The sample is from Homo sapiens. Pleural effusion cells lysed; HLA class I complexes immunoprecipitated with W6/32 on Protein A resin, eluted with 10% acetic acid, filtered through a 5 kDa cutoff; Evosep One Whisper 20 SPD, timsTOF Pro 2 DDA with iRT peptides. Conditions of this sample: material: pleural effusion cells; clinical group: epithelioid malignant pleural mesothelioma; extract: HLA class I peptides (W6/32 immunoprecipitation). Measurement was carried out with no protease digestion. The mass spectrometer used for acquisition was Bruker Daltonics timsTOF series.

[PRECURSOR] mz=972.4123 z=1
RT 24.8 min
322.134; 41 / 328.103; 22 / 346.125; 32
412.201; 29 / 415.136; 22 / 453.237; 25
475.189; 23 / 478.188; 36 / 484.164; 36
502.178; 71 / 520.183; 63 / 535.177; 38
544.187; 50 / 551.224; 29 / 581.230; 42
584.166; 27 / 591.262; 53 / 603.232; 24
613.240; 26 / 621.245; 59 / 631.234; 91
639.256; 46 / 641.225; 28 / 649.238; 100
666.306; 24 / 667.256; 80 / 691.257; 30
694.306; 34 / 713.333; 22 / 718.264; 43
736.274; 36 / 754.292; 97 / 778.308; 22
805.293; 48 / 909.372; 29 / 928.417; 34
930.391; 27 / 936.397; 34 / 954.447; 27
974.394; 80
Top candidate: SEESSFSSL, probability 99%
Theoretical neutral mass: 971.4084 Da
Share of listed intensity explained: 33%
Cleavages seen: 4 of 8
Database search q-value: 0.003
From protein: Protein PRR14L (PRR14L, Q5THK1)
Location: 507-515
Residues the ladder does not order: S1-E3, S8-L9
Peaks accounted for: 453.237 [y4], 346.125 [b3], 520.183 [b5], 667.256 [b6], 754.292 [b7], 502.178 [b5-H2O], 649.238 [b6-H2O], 736.274 [b7-H2O], 639.256 [a6]